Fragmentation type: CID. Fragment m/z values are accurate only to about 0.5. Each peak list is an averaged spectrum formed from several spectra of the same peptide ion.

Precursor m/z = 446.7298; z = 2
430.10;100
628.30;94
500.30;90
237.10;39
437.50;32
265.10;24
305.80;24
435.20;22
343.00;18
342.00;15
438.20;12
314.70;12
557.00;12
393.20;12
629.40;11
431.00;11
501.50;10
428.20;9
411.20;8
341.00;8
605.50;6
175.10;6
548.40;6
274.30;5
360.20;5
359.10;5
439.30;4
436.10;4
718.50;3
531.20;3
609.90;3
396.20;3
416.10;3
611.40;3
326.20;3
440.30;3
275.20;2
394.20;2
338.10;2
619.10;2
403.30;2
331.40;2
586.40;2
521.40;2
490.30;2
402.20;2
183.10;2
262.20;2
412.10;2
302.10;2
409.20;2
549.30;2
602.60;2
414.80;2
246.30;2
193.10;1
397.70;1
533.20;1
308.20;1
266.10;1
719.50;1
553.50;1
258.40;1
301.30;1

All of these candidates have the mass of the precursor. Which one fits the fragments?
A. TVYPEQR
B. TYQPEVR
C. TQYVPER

The peptide is TYQPEVR (B). Compare the matched b and y ions: 4 for A, 12 for B and 5 for C.

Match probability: 99%
Annotation: 175.10: y1, 274.30: y2, 403.30: y3, 500.30: y4, 628.30: y5, 314.70: y5^2, 396.20: y6^2, 265.10: b2, 393.20: b3, 611.40: y5-NH3, 305.80: y5-H2O^2, 237.10: a2, 437.50: parent-H2O^2, 394.20: b3 13C, 629.40: y5 13C